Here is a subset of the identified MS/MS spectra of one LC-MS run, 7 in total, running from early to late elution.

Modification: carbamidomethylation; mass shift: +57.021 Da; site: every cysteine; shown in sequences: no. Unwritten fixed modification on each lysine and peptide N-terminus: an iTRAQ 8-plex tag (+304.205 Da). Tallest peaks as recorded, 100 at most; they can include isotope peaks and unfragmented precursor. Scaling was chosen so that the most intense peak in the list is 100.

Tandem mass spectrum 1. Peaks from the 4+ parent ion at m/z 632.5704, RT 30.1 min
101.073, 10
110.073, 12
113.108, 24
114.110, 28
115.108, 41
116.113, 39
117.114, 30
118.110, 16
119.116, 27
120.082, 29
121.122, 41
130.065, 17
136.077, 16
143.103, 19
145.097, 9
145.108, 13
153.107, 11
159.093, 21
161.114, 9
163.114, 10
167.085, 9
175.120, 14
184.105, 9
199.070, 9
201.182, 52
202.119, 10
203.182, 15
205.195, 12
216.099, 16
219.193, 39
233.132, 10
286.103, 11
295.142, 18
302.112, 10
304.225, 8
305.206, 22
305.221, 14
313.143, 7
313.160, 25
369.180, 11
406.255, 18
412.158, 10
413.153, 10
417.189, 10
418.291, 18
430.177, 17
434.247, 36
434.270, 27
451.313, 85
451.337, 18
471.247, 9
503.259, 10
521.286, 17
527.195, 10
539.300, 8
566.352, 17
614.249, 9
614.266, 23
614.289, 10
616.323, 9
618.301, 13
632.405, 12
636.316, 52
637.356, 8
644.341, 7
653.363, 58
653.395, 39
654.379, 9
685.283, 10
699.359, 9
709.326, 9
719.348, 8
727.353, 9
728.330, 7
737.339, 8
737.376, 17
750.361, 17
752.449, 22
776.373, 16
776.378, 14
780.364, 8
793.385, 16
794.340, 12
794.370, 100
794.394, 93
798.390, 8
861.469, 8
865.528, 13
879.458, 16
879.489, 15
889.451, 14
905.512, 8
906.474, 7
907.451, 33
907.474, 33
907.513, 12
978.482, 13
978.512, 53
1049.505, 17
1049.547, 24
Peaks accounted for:
* 451.31 = y1+
* 566.35 = y2+
* 752.45 = y4+
* 865.53 = y5+
* 434.25 = b1+
* 521.29 = b2+
* 636.32 = b3+
* 737.38 = b4+
* 794.39 = b5+
* 907.47 = b6+
* 978.51 = b7+
* 1049.55 = b8+
* 618.30 = b3-H2O+
* 719.35 = b4-H2O+
* 776.37 = b5-H2O+
* 889.45 = b6-H2O+
* 406.26 = a1+
* 430.18 = int QWD
* 159.09 = imm. W
* 113.11 = tag reporter
* 114.11 = tag reporter
* 115.11 = tag reporter
* 116.11 = tag reporter
* 117.11 = tag reporter
* 118.11 = tag reporter
* 119.12 = tag reporter
* 121.12 = tag reporter
Likeliest peptide: ESDTGLAAPSQWDLVSDK, probability 99%

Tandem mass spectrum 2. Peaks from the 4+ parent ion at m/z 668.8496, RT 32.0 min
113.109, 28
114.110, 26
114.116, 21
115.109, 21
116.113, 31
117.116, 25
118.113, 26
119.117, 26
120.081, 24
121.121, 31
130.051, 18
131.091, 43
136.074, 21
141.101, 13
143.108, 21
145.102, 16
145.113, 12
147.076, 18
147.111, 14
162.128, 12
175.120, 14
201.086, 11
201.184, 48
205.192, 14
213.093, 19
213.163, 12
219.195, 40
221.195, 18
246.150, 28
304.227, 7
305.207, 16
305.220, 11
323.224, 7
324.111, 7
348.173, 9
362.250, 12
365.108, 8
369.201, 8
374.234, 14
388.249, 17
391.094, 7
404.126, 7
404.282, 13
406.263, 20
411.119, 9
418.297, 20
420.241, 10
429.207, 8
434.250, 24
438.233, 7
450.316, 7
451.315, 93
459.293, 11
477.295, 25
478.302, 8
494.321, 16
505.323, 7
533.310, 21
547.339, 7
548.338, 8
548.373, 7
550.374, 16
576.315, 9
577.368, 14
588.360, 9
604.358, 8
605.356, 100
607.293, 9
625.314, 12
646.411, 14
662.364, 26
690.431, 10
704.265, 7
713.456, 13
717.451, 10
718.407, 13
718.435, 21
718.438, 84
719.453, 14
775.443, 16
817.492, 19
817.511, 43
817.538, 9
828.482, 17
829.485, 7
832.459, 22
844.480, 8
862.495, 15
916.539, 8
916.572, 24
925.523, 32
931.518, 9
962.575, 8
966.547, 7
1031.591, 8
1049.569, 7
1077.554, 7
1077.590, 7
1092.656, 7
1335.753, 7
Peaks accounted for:
* 451.32 = y1+
* 713.46 = y3+
* 828.48 = y4+
* 925.52 = y5+
* 406.26 = b1+
* 477.30 = b2+
* 605.36 = b3+
* 718.44 = b4+
* 817.51 = b5+
* 916.57 = b6+
* 459.29 = b2-H2O+
* 577.37 = a3+
* 391.09 = int DCD
* 404.13 = int CDQ
* 136.07 = imm. Y
* 113.11 = tag reporter
* 114.11 = tag reporter
* 114.12 = tag reporter
* 115.11 = tag reporter
* 116.11 = tag reporter
* 117.12 = tag reporter
* 118.11 = tag reporter
* 119.12 = tag reporter
* 121.12 = tag reporter
* 478.30 = b2+ isotope
* 829.49 = y4+ isotope
Likeliest peptide: TAQLVVLAEDCDQPDYVK, probability 99%

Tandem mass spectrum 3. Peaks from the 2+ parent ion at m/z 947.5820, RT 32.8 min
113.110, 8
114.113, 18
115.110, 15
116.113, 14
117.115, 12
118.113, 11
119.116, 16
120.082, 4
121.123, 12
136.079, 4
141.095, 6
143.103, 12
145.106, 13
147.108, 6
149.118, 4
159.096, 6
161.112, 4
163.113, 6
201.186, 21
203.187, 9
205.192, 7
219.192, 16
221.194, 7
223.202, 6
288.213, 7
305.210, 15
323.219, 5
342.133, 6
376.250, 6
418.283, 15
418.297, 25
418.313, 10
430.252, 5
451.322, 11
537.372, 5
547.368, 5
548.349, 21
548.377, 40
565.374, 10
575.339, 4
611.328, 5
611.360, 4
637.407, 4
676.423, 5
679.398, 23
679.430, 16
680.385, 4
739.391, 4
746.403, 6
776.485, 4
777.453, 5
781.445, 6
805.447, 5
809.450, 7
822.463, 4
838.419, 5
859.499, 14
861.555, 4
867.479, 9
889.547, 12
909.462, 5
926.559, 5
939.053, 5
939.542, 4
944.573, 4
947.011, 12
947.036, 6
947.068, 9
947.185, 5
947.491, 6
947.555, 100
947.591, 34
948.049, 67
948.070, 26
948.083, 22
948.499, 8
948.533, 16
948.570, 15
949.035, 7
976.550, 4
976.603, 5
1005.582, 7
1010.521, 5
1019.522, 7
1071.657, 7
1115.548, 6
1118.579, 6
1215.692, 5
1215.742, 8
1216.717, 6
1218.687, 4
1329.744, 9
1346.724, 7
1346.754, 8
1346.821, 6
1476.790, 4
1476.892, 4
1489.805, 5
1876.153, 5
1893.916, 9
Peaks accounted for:
* 451.32 = y1+
* 548.38 = y2+
* 676.42 = y3+
* 1005.58 = y6+
* 1215.74 = y8+
* 1329.74 = y9+
* 418.30 = b1+
* 679.40 = b3+
* 889.55 = b5+
* 1218.69 = b8+
* 1346.75 = b9+
* 1071.66 = b7-H2O+
* 537.37 = a2+
* 939.05 = p-NH3++
* 947.56 = p++
* 305.21 = cleaved tag
* 113.11 = tag reporter
* 114.11 = tag reporter
* 115.11 = tag reporter
* 116.11 = tag reporter
* 117.12 = tag reporter
* 118.11 = tag reporter
* 119.12 = tag reporter
* 121.12 = tag reporter
* 948.05 = p++ isotope
Likeliest peptide: LFNPISLEQPK, probability 99%

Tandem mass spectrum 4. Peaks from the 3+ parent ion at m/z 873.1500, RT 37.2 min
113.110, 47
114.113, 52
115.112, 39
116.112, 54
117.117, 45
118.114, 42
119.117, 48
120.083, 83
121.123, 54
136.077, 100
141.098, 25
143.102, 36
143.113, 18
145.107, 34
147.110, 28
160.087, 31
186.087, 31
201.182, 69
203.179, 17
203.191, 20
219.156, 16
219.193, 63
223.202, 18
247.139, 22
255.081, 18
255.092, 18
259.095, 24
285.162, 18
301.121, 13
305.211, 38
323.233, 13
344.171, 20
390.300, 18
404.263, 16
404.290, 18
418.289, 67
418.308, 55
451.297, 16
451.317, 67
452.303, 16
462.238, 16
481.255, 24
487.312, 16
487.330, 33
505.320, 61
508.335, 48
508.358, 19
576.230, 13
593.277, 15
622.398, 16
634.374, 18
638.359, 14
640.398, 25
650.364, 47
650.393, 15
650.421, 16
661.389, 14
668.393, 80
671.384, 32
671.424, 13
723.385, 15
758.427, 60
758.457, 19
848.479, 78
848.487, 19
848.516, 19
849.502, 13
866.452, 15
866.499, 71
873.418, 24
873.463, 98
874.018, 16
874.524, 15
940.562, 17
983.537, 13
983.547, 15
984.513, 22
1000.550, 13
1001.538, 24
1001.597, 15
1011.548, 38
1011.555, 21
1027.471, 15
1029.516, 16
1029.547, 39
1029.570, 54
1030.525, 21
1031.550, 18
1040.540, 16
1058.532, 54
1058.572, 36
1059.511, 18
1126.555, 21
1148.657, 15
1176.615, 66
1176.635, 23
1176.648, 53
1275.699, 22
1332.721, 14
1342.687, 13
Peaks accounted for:
* 451.32 = y1+
* 508.34 = y2+
* 758.43 = y4+
* 1001.54 = y6+
* 1058.53 = y7+
* 1342.69 = y10+
* 418.29 = b1+
* 505.32 = b2+
* 668.39 = b3+
* 866.50 = b5+
* 1029.55 = b6+
* 1176.62 = b7+
* 1275.70 = b8+
* 1332.72 = b9+
* 984.51 = y6-NH3+
* 1040.54 = y7-H2O+
* 487.31 = b2-H2O+
* 650.39 = b3-H2O+
* 848.48 = b5-H2O+
* 1011.55 = b6-H2O+
* 390.30 = a1+
* 640.40 = a3+
* 136.08 = imm. Y
* 305.21 = cleaved tag
* 113.11 = tag reporter
* 114.11 = tag reporter
* 115.11 = tag reporter
* 116.11 = tag reporter
* 117.12 = tag reporter
* 118.11 = tag reporter
* 119.12 = tag reporter
Likeliest peptide: LSYPTYFVGQVGQDSYGK, probability 99%

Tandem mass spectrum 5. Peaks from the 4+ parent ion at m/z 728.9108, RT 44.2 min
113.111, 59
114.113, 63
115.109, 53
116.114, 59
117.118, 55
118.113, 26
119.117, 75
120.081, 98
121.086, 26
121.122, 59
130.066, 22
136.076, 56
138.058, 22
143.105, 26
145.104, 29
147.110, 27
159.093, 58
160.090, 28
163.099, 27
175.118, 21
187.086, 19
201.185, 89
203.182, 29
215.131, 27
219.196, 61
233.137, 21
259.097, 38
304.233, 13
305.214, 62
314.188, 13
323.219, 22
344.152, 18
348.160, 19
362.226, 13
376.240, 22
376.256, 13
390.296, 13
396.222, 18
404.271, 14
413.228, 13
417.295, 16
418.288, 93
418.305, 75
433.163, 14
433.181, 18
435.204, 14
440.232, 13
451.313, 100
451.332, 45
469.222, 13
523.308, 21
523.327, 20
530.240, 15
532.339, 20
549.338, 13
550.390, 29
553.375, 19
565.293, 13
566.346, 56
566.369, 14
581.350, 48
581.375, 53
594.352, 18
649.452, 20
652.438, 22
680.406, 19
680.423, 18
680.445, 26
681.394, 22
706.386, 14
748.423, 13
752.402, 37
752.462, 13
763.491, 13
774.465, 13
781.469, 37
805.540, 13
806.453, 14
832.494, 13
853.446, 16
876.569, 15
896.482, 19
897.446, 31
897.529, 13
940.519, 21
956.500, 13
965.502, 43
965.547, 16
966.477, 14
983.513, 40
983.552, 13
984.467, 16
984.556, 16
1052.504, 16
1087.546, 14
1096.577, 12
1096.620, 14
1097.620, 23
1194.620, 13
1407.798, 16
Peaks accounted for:
* 451.31 = y1+
* 550.39 = y2+
* 649.45 = y3+
* 805.54 = y5+
* 876.57 = y6+
* 1407.80 = y11+
* 376.26 = b1+
* 523.33 = b2+
* 594.35 = b3+
* 681.39 = b4+
* 897.45 = b6+
* 1194.62 = b9+
* 966.48 = b7-H2O+
* 566.37 = a3+
* 136.08 = imm. Y
* 305.21 = cleaved tag
* 113.11 = tag reporter
* 114.11 = tag reporter
* 115.11 = tag reporter
* 116.11 = tag reporter
* 117.12 = tag reporter
* 118.11 = tag reporter
* 119.12 = tag reporter
* 121.12 = tag reporter
Likeliest peptide: AFASTDSPLPTIPGYDVAGVVVK, probability 99%

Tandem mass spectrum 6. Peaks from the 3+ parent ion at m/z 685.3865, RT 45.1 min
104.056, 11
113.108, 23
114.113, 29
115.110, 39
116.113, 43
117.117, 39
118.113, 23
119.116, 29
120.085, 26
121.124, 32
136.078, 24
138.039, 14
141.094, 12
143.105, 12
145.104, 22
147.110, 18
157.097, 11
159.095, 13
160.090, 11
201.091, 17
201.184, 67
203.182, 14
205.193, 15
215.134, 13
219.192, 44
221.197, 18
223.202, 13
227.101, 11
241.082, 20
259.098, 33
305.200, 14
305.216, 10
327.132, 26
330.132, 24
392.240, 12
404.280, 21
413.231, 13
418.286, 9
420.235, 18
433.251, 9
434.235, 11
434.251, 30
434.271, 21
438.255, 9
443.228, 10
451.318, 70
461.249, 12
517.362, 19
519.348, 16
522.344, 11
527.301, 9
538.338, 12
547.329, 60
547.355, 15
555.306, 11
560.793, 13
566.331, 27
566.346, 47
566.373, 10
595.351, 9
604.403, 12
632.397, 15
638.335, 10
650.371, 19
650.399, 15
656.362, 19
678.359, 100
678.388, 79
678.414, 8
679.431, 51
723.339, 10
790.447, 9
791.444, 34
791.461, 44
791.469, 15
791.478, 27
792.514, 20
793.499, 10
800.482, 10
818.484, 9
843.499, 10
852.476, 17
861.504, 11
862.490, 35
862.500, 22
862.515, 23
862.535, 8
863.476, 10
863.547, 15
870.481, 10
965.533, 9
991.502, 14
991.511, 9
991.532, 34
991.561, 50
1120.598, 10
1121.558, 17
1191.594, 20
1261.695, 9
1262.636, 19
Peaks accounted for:
* 451.32 = y1+
* 566.35 = y2+
* 679.43 = y3+
* 792.51 = y4+
* 863.55 = y5+
* 434.25 = b1+
* 547.33 = b2+
* 678.39 = b3+
* 791.46 = b4+
* 862.50 = b5+
* 991.53 = b6+
* 1120.60 = b7+
* 1262.64 = b9+
* 519.35 = a2+
* 330.13 = int AEE
* 104.06 = imm. M
* 113.11 = tag reporter
* 114.11 = tag reporter
* 115.11 = tag reporter
* 116.11 = tag reporter
* 117.12 = tag reporter
* 118.11 = tag reporter
* 119.12 = tag reporter
Likeliest peptide: ELMLAEEAALLDK, probability 99%

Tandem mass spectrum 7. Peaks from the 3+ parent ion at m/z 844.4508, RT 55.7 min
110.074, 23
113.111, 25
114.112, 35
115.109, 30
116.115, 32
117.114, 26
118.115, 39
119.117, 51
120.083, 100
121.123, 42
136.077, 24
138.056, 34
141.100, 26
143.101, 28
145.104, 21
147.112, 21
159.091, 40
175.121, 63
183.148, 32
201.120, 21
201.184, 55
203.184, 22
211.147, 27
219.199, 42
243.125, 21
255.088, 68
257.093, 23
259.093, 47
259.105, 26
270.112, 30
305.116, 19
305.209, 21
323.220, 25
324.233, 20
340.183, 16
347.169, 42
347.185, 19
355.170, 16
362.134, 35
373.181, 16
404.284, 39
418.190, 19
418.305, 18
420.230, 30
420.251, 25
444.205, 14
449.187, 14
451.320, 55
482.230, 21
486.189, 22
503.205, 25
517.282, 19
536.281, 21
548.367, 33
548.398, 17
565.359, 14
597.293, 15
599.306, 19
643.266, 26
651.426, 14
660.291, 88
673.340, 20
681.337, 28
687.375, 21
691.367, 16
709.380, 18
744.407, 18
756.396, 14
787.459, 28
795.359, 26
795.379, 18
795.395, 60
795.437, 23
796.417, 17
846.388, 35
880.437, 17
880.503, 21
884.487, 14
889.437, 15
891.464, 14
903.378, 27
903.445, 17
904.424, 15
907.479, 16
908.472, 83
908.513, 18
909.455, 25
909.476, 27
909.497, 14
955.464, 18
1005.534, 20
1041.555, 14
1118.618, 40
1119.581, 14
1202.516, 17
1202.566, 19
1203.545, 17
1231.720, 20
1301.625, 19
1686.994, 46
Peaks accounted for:
* 175.12 = y1+
* 347.17 = y3+
* 660.29 = y6+
* 846.39 = y7+
* 903.38 = y8+
* 1202.57 = y11+
* 1301.63 = y12+
* 907.48 = b6+
* 643.27 = y6-NH3+
* 159.09 = imm. W
* 113.11 = tag reporter
* 114.11 = tag reporter
* 115.11 = tag reporter
* 116.12 = tag reporter
* 117.11 = tag reporter
* 118.12 = tag reporter
* 119.12 = tag reporter
* 121.12 = tag reporter
Likeliest peptide: NGFGNLPIIVGEIGWPTDGDR, probability 90%

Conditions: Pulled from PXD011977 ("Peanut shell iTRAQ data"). This one is from Arachis hypogaea. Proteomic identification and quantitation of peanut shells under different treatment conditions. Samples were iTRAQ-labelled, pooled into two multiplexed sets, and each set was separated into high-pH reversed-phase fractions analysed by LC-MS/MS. Experimental condition: run type: fraction series; material: shell; extract: high-pH reversed-phase peptide fraction; itraq channels: mixed treatment conditions. enzyme=trypsin. Recorded on TripleTOF 5600.